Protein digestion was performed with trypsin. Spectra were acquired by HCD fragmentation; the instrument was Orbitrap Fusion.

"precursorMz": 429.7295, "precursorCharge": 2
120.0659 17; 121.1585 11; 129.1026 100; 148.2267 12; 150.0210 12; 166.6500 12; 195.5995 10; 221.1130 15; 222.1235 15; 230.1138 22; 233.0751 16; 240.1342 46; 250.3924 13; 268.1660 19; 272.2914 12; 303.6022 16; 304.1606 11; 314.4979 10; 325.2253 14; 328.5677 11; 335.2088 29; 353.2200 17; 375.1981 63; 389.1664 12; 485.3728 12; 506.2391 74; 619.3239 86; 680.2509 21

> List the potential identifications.
[Gln->pyro-Glu]-QKLMARE
Confidence in the match: 99%
Close rivals: -

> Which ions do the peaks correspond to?
m/z 222.1235: b2-H2O+
m/z 240.1342: b2+
m/z 304.1606: y2+
m/z 325.2253: a3+
m/z 335.2088: b3-H2O+
m/z 353.2200: b3+
m/z 375.1981: y3+
m/z 506.2391: y4+
m/z 619.3239: y5+

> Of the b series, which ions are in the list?
b2 and b3.